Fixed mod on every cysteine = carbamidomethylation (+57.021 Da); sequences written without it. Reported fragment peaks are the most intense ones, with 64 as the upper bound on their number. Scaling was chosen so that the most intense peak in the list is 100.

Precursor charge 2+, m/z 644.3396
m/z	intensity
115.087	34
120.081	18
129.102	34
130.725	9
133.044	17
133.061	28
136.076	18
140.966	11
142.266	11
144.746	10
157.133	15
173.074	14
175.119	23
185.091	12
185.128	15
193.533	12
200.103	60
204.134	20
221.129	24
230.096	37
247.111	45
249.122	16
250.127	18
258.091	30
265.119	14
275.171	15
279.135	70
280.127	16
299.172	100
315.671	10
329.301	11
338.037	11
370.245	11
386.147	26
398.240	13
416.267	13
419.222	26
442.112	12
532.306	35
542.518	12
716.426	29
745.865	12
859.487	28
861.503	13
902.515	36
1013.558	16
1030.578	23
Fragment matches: 204.134 = y2 | 275.171 = y3 | 419.222 = y5 | 532.306 = y6 | 716.426 = y8 | 902.515 = y10 | 1030.578 = y11 | 258.091 = b2 | 386.147 = b3 | 129.102 = y1-18 | 1013.558 = y11-17 | 230.096 = a2 | 133.044 = Imm-C(cam)
First choice: PCQSVAILGSAGK
Confidence: 99%
Alternative assignments: none
PTMs: only the fixed ones
Calculated mass: 1286.6653 Da
Precursor error: -0.5 ppm
Bond coverage: 7 of 12
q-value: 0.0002
Measured neutral mass: 1286.665 Da

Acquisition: For digestion, trypsin was used. The instrument was Q Exactive HF, and the fragmentation method was HCD.